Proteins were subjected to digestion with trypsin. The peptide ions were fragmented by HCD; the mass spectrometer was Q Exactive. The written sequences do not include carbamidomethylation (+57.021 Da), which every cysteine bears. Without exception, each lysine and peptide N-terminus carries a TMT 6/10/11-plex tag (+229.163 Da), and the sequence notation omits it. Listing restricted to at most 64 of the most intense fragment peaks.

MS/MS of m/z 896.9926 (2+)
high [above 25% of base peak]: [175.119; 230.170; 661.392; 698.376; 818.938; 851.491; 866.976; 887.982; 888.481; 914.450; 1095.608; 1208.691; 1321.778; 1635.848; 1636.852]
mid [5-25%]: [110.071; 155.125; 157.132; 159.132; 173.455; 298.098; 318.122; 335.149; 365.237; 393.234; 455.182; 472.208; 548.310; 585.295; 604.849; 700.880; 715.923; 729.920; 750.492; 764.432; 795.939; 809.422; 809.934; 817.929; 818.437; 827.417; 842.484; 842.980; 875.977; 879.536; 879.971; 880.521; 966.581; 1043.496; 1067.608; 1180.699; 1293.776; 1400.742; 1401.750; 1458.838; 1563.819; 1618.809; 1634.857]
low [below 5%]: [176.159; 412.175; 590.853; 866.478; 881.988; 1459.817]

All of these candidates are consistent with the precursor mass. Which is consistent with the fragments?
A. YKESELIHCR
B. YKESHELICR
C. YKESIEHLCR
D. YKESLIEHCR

The answer is YKESELIHCR, option A.

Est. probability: 99%
Identified fragments: {"175.12": "y1", "335.15": "y2", "472.21": "y3", "585.30": "y4", "698.38": "y5", "827.42": "y6", "914.45": "y7", "1043.50": "y8", "1400.74": "y9", "700.88": "y9²⁺", "393.23": "b1", "750.49": "b2", "879.54": "b3", "1095.61": "b5", "548.31": "b5²⁺", "1208.69": "b6", "604.85": "b6²⁺", "1321.78": "b7", "661.39": "b7²⁺", "1458.84": "b8", "729.92": "b8²⁺", "809.93": "b9²⁺", "318.12": "y2-NH3", "455.18": "y3-NH3", "365.24": "a1", "1067.61": "a5", "1180.70": "a6", "1293.78": "a7", "887.98": "parent-H2O²⁺", "888.48": "parent-NH3²⁺", "298.10": "HC internal", "110.07": "imm. H", "230.17": "intact tag", "1401.75": "y9 iso1"}